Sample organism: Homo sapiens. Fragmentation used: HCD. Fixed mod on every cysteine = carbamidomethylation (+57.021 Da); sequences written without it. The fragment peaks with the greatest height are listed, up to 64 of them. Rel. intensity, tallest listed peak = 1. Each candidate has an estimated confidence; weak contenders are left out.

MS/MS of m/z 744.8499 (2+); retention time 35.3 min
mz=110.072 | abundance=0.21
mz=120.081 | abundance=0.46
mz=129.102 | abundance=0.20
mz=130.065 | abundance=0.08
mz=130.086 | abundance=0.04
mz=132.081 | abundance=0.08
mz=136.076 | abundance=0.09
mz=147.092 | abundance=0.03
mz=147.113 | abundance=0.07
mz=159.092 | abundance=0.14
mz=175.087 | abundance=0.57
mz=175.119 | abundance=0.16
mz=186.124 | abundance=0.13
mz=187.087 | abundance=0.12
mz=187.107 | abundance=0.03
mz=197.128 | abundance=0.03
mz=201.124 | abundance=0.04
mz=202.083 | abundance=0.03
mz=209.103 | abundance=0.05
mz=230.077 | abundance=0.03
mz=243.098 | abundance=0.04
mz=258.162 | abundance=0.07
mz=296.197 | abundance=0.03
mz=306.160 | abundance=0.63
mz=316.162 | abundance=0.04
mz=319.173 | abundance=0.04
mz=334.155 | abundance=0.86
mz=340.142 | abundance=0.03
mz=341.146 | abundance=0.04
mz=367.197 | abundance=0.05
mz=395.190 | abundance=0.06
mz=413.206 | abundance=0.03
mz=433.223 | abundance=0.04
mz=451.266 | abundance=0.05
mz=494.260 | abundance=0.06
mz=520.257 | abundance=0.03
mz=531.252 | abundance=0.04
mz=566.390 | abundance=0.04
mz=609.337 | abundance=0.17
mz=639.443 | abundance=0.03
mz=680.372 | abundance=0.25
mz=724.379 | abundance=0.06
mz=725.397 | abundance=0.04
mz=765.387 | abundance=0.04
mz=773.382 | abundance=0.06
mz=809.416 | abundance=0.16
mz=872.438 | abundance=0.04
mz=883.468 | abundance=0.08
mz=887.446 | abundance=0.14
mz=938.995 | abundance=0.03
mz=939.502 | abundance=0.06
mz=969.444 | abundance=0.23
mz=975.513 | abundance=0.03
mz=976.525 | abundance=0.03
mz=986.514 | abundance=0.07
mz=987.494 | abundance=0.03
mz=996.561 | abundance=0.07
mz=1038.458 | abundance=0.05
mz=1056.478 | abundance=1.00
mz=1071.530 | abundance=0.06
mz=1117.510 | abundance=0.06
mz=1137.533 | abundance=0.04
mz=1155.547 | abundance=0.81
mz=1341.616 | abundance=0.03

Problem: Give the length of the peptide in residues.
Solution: 12 amino acid residues.

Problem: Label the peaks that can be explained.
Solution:
y(1) 175.119
y(3) 451.266
y(5) 609.337
y(6) 680.372
y(7) 809.416
y(8) 969.444
y(9) 1056.478
y(10) 1155.547
y(11) 1341.616
b(2) 334.155
b(3) 433.223
b(4) 520.257
y(9)-H2O 1038.458
y(10)-H2O 1137.533
a(2) 306.160
VS internal 187.107
F immonium 120.081
Y immonium 136.076
W immonium 159.092

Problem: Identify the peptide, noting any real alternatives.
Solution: FWVSCEAGTYIR (99%)
Looks chimeric with: SGGSSQVYFMTLGR, charge 2, m/z 745.36; its peaks: b(3) 202.083, y(6) 724.379, y(7) 887.446, y(8) 986.514